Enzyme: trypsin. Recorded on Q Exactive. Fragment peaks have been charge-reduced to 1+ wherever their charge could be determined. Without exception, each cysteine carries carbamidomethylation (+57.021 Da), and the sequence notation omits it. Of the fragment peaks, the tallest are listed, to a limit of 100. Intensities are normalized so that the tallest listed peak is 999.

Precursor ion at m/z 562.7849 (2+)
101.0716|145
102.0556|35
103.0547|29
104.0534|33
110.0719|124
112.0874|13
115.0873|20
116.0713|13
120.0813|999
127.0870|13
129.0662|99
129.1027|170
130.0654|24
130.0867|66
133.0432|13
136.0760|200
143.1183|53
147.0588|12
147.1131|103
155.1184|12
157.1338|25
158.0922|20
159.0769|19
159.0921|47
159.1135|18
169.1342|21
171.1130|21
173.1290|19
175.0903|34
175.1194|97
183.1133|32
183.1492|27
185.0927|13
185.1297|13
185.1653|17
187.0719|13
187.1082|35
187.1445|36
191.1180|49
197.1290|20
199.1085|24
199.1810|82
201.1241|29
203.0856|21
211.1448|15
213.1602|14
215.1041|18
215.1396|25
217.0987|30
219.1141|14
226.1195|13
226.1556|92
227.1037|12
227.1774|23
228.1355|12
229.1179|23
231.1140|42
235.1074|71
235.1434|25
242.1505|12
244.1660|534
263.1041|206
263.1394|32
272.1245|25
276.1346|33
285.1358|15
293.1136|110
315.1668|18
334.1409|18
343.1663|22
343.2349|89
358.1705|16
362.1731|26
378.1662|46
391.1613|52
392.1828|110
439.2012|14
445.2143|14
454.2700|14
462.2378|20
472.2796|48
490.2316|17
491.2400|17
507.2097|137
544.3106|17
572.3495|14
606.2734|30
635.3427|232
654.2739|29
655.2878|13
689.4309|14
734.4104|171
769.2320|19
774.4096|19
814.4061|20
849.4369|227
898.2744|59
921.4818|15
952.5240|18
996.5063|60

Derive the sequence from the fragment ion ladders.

At charge 2+, a precursor m/z of 562.7849 gives a neutral mass of 1123.555 Da.

The y-ion series, read from the C-terminus, with a start of 19.018 (water plus a proton):
y1 147.1131: +128.0953 = K
y2 244.1660: +97.0529 = P
y3 343.2349: +99.0689 = V
y4 472.2796: +129.0447 = E
y5 635.3427: +163.0631 = Y
y6 734.4104: +99.0677 = V
y7 849.4369: +115.0265 = D
y8 996.5063: +147.0694 = F
Final y -> MH+: 128.06 = a gap (could be Q, or A + G, in either order)

b ions in order from the N-terminus, measured from a proton (1.007):
b? 129.0662: +128.0589 = a gap (could be Q, or A + G, in either order)
b? 276.1346: +147.0684 = F
b? 391.1613: +115.0267 = D
b? 490.2316: +99.0703 = V

Together the steps give [128.0589]FDVYEVPK, with each open stretch written as its mass.

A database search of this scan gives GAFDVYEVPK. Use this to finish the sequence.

GA accounts for the 128.0589 gap (calc. 128.059).
Total: 1123.555 Da calculated, 1123.555 Da from the precursor.

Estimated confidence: very strong, 99%
Peak assignments: 101.07 a2; 102.06 imm(E); 120.08 imm(F); 129.07 b2; 129.10 y1-H2O; 130.09 y1-NH3; 136.08 imm(Y); 147.11 y1; 169.13 int VP-CO; 187.11 int DV-CO; 191.12 int AF-CO; 197.13 int VP; 201.12 int EV-CO; 215.10 int DV; 219.11 int AF; 226.16 y2-H2O; 229.12 int EV; 235.11 int FD-CO; 235.14 int VY-CO; 244.17 y2; 263.10 int FD; 263.14 int VY; 276.13 b3; 293.11 int YE; 334.14 int AFD; 343.23 y3; 362.17 int FDV; 378.17 int DVY; 391.16 b4; 392.18 int VYE; 454.27 y4-H2O; 462.24 a5; 472.28 y4; 490.23 b5; 507.21 int DVYE; 635.34 y5; 734.41 y6; 849.44 y7; 996.51 y8